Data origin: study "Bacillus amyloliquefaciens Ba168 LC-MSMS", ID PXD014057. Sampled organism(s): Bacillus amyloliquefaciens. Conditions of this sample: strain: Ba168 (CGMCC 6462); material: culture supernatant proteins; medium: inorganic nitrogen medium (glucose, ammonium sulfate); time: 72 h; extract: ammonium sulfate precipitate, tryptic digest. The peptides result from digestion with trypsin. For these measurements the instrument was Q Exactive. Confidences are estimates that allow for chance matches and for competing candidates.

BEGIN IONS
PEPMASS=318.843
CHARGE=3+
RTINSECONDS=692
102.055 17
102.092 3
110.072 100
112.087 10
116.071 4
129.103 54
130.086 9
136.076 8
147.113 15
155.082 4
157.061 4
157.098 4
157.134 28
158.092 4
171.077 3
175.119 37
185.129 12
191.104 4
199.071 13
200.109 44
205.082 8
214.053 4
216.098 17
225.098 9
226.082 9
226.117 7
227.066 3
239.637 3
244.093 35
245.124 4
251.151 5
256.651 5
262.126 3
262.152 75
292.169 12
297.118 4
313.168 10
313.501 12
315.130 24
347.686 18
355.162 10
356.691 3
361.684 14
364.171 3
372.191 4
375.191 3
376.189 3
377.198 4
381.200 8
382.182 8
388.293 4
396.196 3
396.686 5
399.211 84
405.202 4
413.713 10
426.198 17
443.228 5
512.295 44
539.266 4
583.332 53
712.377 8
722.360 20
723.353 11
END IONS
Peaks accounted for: 175.119 -> y1+ +R, 262.152 -> y2+ +S, 399.211 -> y3+ +H, 200.109 -> y3++, 512.295 -> y4+ +L, 256.651 -> y4++, 583.332 -> y5+ +A, 292.169 -> y5++, 712.377 -> y6+ +E, 356.691 -> y6++, 413.713 -> y7++ +N, 372.191 -> b3+ +KNE, 443.228 -> b4+ +A, 158.092 -> y1-NH3+, 245.124 -> y2-NH3+, 381.200 -> y3-H2O+, 382.182 -> y3-NH3+, 191.104 -> y3-H2O++, 347.686 -> y6-H2O++, 405.202 -> y7-NH3++, 226.117 -> b2-NH3+, 355.162 -> b3-NH3+, 426.198 -> b4-NH3+, 313.168 -> p-NH3+++, 157.134 -> internal AL-CO, 185.129 -> internal AL, 216.098 -> internal NE-CO, 225.098 -> internal HS, 226.082 -> internal NE-H2O, 244.093 -> internal NE, 251.151 -> internal LH, 297.118 -> internal NEA-H2O, 315.130 -> internal NEA, 102.055 -> immonium E, 110.072 -> immonium H, 112.087 -> immonium R-NH3, 313.501 -> p-NH3+++ isotope
Assignment: KNEALHSR
Confidence: very strong, 99%
Share of listed intensity explained: 78%; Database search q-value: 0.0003